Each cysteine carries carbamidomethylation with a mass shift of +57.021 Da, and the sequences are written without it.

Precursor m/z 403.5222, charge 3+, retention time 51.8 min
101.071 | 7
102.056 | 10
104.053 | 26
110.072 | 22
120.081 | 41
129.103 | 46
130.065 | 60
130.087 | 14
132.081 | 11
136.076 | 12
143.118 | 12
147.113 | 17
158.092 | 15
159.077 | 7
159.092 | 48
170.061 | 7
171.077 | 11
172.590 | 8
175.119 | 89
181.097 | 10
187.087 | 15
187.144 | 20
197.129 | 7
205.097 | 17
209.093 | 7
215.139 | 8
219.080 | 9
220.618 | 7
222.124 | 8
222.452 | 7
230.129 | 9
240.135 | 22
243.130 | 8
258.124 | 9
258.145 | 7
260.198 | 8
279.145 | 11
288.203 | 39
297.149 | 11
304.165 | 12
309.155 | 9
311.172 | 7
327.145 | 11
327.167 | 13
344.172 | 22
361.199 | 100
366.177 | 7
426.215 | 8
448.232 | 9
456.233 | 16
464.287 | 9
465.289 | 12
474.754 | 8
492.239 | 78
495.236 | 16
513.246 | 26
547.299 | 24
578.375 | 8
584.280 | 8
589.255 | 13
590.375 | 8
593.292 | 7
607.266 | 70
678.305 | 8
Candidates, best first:
1. EKWSADMWR, probability 0.99
Modified residues: none; Monoisotopic mass: 1207.5444 Da; Precursor error: +0.3 ppm; Explained intensity: 47%; Bond coverage: 6 of 8; Protein match: N-terminal kinase-like protein (SCYL1, Q96KG9); Position in protein: 199-207; Organism: Homo sapiens
Ion assignments: [(102.056, "a1"), (104.053, "imm. M"), (158.092, "y1-NH3"), (159.077, "int SA"), (159.092, "imm. W"), (172.590, "y2-NH3^2+"), (175.119, "y1"), (240.135, "b2-H2O"), (258.145, "b2"), (344.172, "y2-NH3"), (361.199, "y2"), (426.215, "b3-H2O"), (492.239, "y3"), (513.246, "b4-H2O"), (584.280, "b5-H2O"), (589.255, "y4-H2O"), (607.266, "y4"), (678.305, "y5")]

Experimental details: The sample was prepared from Homo sapiens. enzyme=trypsin. Fragmentation type: HCD.